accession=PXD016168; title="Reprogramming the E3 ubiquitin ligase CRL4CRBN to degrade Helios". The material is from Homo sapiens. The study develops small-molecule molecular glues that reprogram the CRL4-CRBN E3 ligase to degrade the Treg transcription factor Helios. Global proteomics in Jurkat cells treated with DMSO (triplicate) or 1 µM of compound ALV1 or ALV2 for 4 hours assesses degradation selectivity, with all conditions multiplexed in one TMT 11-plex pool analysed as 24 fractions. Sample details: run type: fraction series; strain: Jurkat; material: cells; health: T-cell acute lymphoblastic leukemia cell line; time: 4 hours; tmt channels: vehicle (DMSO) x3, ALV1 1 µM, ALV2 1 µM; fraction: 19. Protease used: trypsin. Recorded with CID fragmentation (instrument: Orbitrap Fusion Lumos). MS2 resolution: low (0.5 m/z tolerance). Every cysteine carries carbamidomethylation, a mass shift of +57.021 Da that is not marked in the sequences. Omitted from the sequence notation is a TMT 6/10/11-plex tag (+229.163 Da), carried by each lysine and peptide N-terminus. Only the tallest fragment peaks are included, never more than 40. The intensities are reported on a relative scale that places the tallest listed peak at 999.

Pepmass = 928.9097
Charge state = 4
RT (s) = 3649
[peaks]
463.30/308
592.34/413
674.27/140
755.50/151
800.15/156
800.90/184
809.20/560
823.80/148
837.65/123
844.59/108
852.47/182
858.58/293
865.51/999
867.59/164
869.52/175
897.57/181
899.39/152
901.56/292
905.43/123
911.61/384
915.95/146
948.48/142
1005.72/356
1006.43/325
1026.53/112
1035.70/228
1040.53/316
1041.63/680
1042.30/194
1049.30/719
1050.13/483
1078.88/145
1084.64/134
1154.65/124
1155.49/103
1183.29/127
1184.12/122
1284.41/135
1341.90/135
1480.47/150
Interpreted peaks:
  463.30 y2 +SK
  592.34 y3 +E
  755.50 y4 +Y
  869.52 y5 +N
  809.20 y14^2
  1341.90 y23^2
  823.80 b13^2
  948.48 b15^2 +SY
  1005.72 b16^2 +N
  1049.30 b17^2 +S
  1154.65 b20^2 +PGG
  1183.29 b21^2 +G
  852.47 y15^2 or y5-NH3
Peptide: GYNHGQGSYSYSN(deam)SYNSPGGGGGSDYNYESK
Reliability: 35%
Other candidates: GYN(deam)HGQGSYSYSNSYNSPGGGGGSDYNYESK (30%); GYNHGQ(deam)GSYSYSNSYNSPGGGGGSDYNYESK (10%); GYNHGQGSYSYSNSYN(deam)SPGGGGGSDYNYESK (5%)
The doubt is over which residue is modified.
Protein: Interleukin enhancer-binding factor 3 (ILF3, Q12906)
Protein's organism: Homo sapiens